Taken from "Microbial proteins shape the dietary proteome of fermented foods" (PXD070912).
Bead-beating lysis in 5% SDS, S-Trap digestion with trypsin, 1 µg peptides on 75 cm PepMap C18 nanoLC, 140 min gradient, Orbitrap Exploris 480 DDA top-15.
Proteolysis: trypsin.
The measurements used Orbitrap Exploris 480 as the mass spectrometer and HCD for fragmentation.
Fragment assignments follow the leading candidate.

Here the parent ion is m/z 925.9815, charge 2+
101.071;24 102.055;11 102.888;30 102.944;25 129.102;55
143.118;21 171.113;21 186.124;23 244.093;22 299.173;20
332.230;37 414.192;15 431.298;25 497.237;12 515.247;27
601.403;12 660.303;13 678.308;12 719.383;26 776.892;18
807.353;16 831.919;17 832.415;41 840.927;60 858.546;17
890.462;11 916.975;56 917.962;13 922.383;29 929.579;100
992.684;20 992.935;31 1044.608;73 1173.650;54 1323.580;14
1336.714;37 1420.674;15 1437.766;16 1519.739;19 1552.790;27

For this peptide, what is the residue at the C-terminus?
The residue is lysine (K).

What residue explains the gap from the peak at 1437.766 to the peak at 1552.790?
A difference of 115.024 is observed; it matches aspartate (D), residue mass 115.027.

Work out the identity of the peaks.
y3	332.230
y4	431.298
y6	601.403
y8	858.546
y9	929.579
y10	1044.608
y11	1173.650
y12	1336.714
y13	1437.766
y13^2	719.383
y14	1552.790
y14^2	776.892
y15^2	840.927
y16^2	890.462
b2	171.113
b3	299.173
b5	515.247
b6	678.308
b7	807.353
b8	922.383
b13	1420.674
b14	1519.739
y1-H2O	129.102
y15-H2O^2	831.919
y15-NH3^2	832.415
b5-H2O	497.237
b6-H2O	660.303
a2	143.118
precursor-H2O^2	916.975
internal GK	186.124
internal QD	244.093
imm. Q	101.071
imm. E	102.055

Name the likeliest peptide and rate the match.
AVQDTYEN(+0.98)AKEAVVGKK
How sure: 99%

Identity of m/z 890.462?
m/z 890.462 is y16^2: the last 16 residues (VQDTYENAKEAVVGKK), charge 2+.

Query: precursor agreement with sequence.
The mass error is +3.4 ppm, as the calculated m/z is 925.9784.

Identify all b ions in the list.
b2, b3, b5, b6, b7, b8, b13 and b14.